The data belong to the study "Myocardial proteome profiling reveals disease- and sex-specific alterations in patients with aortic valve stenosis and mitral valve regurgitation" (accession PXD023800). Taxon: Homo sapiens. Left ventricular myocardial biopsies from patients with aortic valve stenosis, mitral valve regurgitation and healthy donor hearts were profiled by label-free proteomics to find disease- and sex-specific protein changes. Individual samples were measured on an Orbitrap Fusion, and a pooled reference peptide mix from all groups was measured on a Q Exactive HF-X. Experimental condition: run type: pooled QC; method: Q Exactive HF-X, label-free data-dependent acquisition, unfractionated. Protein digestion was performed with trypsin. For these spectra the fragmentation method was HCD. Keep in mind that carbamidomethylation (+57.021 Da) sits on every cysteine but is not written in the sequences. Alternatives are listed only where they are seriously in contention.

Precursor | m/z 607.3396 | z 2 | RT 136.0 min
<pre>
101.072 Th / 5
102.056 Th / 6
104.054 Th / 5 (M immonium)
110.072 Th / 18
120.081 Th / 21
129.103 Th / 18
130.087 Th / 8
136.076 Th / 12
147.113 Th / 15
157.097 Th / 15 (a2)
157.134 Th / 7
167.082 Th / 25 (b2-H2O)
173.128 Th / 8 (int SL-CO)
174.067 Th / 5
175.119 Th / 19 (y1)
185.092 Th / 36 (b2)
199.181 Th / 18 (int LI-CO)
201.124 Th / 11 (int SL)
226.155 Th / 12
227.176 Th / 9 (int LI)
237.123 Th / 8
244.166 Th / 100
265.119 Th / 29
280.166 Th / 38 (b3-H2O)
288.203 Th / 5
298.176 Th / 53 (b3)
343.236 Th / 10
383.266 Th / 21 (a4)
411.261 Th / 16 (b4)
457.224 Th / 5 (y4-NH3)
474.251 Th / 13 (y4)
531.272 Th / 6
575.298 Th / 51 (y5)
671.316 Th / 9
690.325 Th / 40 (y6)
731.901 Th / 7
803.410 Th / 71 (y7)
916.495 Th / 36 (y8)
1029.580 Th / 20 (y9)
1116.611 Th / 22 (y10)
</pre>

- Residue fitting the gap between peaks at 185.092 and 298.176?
  The difference is 113.084, which corresponds to leucine or isoleucine (L/I), residue mass 113.084.

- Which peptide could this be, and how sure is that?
    PSLILDTPAMR (fairly high)

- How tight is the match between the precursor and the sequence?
  By calculation the m/z is 607.3341, which means an error of +9.1 ppm.

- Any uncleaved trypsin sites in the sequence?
  Zero missed sites.